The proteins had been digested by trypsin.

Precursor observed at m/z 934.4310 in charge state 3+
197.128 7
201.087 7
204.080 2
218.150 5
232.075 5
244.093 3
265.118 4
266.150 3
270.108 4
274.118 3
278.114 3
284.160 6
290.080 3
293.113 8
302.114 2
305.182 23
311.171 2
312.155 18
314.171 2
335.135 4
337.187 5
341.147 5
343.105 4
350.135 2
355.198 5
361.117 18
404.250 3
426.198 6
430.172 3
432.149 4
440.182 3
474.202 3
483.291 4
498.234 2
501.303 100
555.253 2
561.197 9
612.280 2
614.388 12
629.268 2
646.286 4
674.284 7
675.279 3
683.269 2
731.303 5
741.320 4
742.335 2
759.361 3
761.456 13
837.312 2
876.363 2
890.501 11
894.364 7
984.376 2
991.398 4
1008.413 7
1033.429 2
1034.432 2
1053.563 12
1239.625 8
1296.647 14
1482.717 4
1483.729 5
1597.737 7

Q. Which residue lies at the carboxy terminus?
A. The residue is lysine (K).

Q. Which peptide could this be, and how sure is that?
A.
#1 AEC(cam)AELGYNPVDWGGEYEFIPVSAK (confidence 99%)

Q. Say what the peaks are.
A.
197.128: int PV
201.087: b2
204.080: int C(cam)A-CO
218.150: y2
232.075: int C(cam)A
244.093: int GGE
265.118: int EY-CO
266.150: int PVS-H2O
274.118: int DW-CO
278.114: int YN
284.160: int PVS
290.080: int EC(cam)
293.113: int EY
302.114: int DW
305.182: y3
311.171: int NPV
312.155: int PVD
314.171: int AEL
335.135: int GYN
343.105: b3-H2O
350.135: int GEY
355.198: int PVSA
361.117: b3
404.250: y4
426.198: int NPVD
430.172: int WGGE
440.182: int YEF
474.202: int C(cam)AEL
483.291: y5-H2O
498.234: int PVDW
501.303: y5
555.253: int PVDWG
561.197: b5
612.280: int PVDWGG
614.388: y6
646.286: a6
674.284: b6
731.303: b7
761.456: y7
876.363: b8-H2O
890.501: y8
894.364: b8
1008.413: b9
1053.563: y9
1239.625: y11
1296.647: y12
1482.717: y13
1483.729: y13 iso1

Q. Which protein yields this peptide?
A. Translation initiation factor IF-2 (infB, A0AAE7P8D2, Helicobacter pylori), residues 573 to 597.

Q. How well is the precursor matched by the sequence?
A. Using the theoretical m/z of 934.4303, one obtains an error of +0.8 ppm.